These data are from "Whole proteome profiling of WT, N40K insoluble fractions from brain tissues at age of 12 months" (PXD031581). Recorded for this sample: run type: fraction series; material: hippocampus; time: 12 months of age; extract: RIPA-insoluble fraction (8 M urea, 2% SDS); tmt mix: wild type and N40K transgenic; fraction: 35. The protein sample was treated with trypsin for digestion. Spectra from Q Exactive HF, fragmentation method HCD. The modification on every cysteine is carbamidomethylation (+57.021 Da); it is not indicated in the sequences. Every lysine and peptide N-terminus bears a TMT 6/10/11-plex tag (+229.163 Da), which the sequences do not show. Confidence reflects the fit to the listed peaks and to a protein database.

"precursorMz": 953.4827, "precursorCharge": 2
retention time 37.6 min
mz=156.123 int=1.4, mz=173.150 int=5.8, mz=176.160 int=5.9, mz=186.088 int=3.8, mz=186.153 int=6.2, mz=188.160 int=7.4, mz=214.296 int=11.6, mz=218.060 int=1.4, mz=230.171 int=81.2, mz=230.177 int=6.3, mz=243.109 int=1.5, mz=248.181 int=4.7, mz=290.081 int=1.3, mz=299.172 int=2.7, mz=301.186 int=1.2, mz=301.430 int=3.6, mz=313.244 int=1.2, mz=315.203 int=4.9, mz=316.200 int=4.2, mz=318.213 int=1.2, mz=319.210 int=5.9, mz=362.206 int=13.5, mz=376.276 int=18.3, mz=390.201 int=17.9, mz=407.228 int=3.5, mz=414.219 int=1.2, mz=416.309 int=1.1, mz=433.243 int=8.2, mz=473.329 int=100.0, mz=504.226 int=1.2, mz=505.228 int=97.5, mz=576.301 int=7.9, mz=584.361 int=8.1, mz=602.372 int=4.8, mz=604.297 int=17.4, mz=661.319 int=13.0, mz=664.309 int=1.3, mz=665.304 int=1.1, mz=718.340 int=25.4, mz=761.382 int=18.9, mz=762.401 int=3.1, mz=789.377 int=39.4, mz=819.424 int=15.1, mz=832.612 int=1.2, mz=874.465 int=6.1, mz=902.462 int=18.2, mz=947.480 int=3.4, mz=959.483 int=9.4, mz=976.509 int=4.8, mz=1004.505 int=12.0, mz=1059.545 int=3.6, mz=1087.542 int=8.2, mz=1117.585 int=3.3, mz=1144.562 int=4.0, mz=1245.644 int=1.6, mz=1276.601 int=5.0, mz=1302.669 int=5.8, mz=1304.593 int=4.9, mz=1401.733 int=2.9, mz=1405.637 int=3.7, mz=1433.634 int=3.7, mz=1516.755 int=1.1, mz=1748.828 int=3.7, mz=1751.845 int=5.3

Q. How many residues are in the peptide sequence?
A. 14 residues long.

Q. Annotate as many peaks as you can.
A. 473.329 (y2+) | 505.228 (b2+) | 230.171 (tag ion) | 789.377 (b6+) | 718.340 (b5+) | 761.382 (a6+) | 376.276 (y1+) | 902.462 (b7+) | 390.201 (b1+) | 604.297 (b3+) | 819.424 (y5+) | 362.206 (a1+) | 661.319 (b4+) | 1004.505 (y7+) | 959.483 (b8+) | 1087.542 (b9+) | 584.361 (y3-H2O+) | 576.301 (a3+) | 874.465 (a7+) | 1302.669 (y11+) | 1276.601 (a11+) | 1304.593 (b11+) | 602.372 (y3+) | 1144.562 (b10+) | 186.088 (int. GQ) | 1405.637 (a12+) | 1433.634 (b12+) | 1059.545 (a9+) | 947.480 (y6+) | 1117.585 (y8+) | 762.401 (y4+) | 1401.733 (y12+) | 299.172 (int. LGQ) | 1245.644 (y10+) | 243.109 (int. GQG) | 218.060 (int. GC) | 290.081 (int. CE) | 1516.755 (y13+)

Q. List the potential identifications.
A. CDVGGALGQGCEPK
Match confidence: 0.99

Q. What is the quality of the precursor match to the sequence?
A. The calculated value is m/z 953.4818, and the resulting error is +1.0 ppm.

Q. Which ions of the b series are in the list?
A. b1, b2, b3, b4, b5, b6, b7, b8, b9, b10, b11 and b12.

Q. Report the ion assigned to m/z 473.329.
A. mz=473.329; ion=y2+; description=the last 2 residues (PK), charge 1+